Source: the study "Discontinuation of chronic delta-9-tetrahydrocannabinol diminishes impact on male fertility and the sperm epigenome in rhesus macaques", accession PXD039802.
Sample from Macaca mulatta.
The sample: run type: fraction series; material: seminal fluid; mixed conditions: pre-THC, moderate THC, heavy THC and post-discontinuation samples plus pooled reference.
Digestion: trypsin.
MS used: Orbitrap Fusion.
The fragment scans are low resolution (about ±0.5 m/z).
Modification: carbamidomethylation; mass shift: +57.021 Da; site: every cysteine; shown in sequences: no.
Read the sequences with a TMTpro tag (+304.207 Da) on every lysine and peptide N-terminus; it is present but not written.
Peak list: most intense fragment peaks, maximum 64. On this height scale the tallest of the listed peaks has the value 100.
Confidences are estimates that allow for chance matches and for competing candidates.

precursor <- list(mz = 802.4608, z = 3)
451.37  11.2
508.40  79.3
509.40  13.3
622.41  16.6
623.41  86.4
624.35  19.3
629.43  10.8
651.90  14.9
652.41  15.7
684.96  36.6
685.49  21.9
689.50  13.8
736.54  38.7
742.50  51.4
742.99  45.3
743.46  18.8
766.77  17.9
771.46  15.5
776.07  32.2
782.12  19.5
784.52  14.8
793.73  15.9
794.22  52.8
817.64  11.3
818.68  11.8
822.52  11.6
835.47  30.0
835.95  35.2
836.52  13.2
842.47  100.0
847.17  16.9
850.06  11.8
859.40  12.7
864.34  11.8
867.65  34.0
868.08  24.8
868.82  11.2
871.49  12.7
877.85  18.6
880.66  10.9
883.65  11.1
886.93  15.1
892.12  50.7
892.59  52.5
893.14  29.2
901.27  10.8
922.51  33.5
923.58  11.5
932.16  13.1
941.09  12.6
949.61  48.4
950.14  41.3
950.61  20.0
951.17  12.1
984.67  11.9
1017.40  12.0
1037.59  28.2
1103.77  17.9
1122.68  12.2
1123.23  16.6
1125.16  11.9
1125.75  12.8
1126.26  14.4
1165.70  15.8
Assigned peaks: y1 (451.37); y2 (508.40); y2 iso1 (509.40); y3 (623.41); y3 iso1 (624.35); y8²⁺ (651.90); b10²⁺ (684.96); b4 (689.50); y4 (736.54); b11²⁺ (742.50); b5-H2O (784.52); b12²⁺ (835.95); b13²⁺ (892.12); y5 (922.51); y5 iso1 (923.58); b14²⁺ (949.61); b7-H2O (984.67); y6 (1037.59); b8 (1103.77); y7 (1165.70)
Candidate: VVSVLTVTHQDWLN(deam)GK (99%)
PTMs: deamidation on N14; Formula: C97[13C]14H179N23[15N]4O31; Monoisotopic mass: 2404.3611 Da; Precursor error: -0.2 ppm; Bonds covered: 9 of 15; Observed mass: 2404.361 Da